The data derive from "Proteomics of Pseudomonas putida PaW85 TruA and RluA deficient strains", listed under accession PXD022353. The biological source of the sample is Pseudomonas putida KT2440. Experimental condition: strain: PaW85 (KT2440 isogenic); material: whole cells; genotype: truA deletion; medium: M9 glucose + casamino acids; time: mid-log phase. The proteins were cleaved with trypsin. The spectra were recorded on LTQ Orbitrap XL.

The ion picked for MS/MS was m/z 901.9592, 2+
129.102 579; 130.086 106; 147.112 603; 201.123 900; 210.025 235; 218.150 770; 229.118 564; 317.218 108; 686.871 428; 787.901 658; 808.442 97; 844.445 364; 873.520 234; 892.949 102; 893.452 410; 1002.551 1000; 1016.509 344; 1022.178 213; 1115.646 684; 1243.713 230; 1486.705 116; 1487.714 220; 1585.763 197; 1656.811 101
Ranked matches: {"DLSDEQIETLRGEVAK": "near certain"}
Mods: none; Formula: C75H127N21O30; Monoisotopic mass: 1801.9058 Da; Matched intensity: 88%; Bonds covered: 10 of 15; Taxon: Pseudomonas putida; Order not fixed by the main ion series: S3-D4, T9-E13
Explained peaks:
129.102 579 [y1-H2O]; 130.086 106 [y1-NH3]; 147.112 603 [y1]; 201.123 900 [a2]; 210.025 235 [?]; 218.150 770 [y2]; 229.118 564 [b2]; 317.218 108 [y3]; 686.871 428 [y12 2+]; 787.901 658 [y14 2+]; 808.442 97 [?]; 844.445 364 [y15 2+]; 873.520 234 [y8]; 892.949 102 [prec-H2O 2+]; 893.452 410 [prec-NH3 2+]; 1002.551 1000 [y9]; 1016.509 344 [?]; 1022.178 213 [?]; 1115.646 684 [y10]; 1243.713 230 [y11]; 1486.705 116 [b13]; 1487.714 220 [?]; 1585.763 197 [b14]; 1656.811 101 [b15]